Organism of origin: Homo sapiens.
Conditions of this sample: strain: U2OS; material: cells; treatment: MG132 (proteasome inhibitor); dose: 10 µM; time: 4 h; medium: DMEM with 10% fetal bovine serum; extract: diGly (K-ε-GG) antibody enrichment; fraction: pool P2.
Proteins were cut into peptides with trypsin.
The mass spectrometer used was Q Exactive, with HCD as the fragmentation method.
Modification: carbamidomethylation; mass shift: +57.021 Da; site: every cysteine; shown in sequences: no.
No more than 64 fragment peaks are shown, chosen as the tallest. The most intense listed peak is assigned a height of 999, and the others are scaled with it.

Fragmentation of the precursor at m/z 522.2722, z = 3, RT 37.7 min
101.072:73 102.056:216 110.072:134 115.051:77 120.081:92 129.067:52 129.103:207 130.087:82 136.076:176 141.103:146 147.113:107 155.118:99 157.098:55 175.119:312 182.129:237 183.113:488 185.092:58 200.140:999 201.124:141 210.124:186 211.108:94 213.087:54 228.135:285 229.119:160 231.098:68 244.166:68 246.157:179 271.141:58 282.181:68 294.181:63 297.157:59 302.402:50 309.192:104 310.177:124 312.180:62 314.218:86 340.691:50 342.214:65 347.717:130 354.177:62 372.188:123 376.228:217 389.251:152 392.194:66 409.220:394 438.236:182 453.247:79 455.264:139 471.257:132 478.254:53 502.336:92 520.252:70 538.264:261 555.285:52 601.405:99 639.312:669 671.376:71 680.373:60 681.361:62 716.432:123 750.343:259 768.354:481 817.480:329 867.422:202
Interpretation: QVVEK[GG]VETEYAR
How sure: 0.99
Not ruled out: none in contention
Chemical formula: C67H109N19O24
Monoisotopic mass: 1563.7893 Da
Error: +3.5 ppm
Cleavages seen: 9 of 11
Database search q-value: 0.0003
Order not shown by the fragments: Q1-V2, V3-E4
Fragment assignments:
* 175.119 = y1
* 246.157 = y2
* 409.220 = y3
* 538.264 = y4
* 639.312 = y5
* 768.354 = y6
* 867.422 = y7
* 555.285 = y8^2
* 228.135 = b2
* 392.194 = y3-NH3
* 520.252 = y4-H2O
* 750.343 = y6-H2O
* 210.124 = b2-H2O
* 211.108 = b2-NH3
* 309.192 = b3-H2O
* 310.177 = b3-NH3
* 438.236 = b4-H2O
* 680.373 = b5-H2O
* 681.361 = b5-NH3
* 340.691 = b5-H2O^2
* 101.072 = a1
* 200.140 = a2
* 201.124 = int(VE-CO)
* 213.087 = int(ET-H2O)
* 229.119 = int(VE)
* 231.098 = int(ET)
* 314.218 = int(K[GG]V-CO)
* 342.214 = int(K[GG]V)
* 354.177 = int(EK[GG]-H2O)
* 372.188 = int(EK[GG])
* 453.247 = int(VEK[GG]-H2O)
* 471.257 = int(VEK[GG])
* 102.056 = imm E
* 136.076 = imm Y